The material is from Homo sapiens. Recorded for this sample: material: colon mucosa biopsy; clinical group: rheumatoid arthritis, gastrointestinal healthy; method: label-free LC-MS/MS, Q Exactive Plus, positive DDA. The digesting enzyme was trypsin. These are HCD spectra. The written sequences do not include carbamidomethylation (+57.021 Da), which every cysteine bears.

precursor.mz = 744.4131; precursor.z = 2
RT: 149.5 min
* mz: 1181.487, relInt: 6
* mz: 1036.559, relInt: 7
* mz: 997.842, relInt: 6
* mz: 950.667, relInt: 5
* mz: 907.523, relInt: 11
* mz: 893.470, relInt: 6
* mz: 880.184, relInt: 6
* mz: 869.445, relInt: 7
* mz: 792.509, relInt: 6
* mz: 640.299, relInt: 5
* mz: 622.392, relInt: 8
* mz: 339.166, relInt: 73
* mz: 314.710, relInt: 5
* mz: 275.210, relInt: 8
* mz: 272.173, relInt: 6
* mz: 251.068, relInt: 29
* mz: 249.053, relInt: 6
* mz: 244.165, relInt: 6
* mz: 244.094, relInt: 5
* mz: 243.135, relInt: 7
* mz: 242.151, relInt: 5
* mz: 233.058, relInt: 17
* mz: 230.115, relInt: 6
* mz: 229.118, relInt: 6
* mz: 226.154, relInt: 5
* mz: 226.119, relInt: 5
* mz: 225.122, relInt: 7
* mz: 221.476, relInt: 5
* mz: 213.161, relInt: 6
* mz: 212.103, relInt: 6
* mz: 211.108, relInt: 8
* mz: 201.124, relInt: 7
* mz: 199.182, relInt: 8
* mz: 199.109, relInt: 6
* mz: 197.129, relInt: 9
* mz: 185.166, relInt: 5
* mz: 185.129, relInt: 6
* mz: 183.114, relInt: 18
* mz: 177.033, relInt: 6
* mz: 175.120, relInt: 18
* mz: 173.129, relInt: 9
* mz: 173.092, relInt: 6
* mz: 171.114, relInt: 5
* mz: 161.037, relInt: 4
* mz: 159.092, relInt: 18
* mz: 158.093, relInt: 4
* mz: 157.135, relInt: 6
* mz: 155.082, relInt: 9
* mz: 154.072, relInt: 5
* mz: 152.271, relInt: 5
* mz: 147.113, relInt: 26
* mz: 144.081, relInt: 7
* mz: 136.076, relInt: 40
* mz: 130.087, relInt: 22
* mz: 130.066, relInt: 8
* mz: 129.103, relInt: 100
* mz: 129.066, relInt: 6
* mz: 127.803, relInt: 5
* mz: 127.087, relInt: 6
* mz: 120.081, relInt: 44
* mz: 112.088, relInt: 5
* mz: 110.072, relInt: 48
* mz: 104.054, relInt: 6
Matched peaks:
m/z 147.113: y1+
m/z 275.210: y2+
m/z 622.392: y5+
m/z 792.509: y7+
m/z 907.523: y8+
m/z 1036.559: y9+
m/z 211.108: b2+
m/z 339.166: b3+
m/z 129.103: y1-H2O+
m/z 130.087: y1-NH3+
m/z 183.114: a2+
m/z 242.151: AVA internal
m/z 136.076: imm(Y)
ID: (pyro)-QVQLEDAVALYKK, very high, 99%
Molecular formula: C68H110N16O21
Calculated monoisotopic mass: 1486.8031 Da
Error: +5.7 ppm
Matched intensity: 43%
Bond coverage: 8 of 12
Taxon: Homo sapiens